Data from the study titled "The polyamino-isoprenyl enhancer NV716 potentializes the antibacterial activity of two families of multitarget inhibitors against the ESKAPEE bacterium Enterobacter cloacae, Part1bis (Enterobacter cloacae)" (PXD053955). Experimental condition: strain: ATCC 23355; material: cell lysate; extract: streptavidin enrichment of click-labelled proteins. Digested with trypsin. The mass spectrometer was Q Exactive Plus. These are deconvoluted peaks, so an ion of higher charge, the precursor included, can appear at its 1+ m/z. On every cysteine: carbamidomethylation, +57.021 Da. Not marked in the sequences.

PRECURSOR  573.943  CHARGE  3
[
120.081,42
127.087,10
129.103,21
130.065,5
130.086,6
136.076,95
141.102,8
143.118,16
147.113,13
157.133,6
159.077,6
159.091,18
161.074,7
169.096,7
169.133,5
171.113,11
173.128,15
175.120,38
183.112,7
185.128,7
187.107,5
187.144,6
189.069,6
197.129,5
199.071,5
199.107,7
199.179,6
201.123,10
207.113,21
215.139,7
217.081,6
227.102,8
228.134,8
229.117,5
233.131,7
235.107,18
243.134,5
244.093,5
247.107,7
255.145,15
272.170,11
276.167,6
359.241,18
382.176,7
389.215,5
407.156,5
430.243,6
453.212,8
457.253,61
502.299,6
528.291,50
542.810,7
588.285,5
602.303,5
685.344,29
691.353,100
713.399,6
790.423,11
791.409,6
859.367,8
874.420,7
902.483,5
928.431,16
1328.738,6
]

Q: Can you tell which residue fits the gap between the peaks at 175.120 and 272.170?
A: A gap of 97.050 fits proline (P), residue mass 97.053.

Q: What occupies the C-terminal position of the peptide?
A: Arginine, i.e. R.

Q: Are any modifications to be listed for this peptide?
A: None.

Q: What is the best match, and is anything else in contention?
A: YAFAYGADAVYAGQPR - 99%

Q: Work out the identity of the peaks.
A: imm(F) at 120.081, imm(Y) at 136.076, internal AV-CO at 143.118, internal AV at 171.113, y1 at 175.120, a2 at 207.113, b2 at 235.107, internal GAD at 244.093, y2-NH3 at 255.145, y2 at 272.170, b3 at 382.176, internal YGAD at 407.156, b4 at 453.212, y4 at 457.253, y5 at 528.291, y6 at 691.353, y7 at 790.423, b8 at 859.367

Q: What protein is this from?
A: tRNA hydroxylation protein P (DN595_15970, A0AB37VFM6), residues 18 to 33 (other genes whose proteins hold it: 9).

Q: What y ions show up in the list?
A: y1, y2, y4, y5, y6 and y7.

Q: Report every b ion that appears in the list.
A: b2, b3, b4 and b8.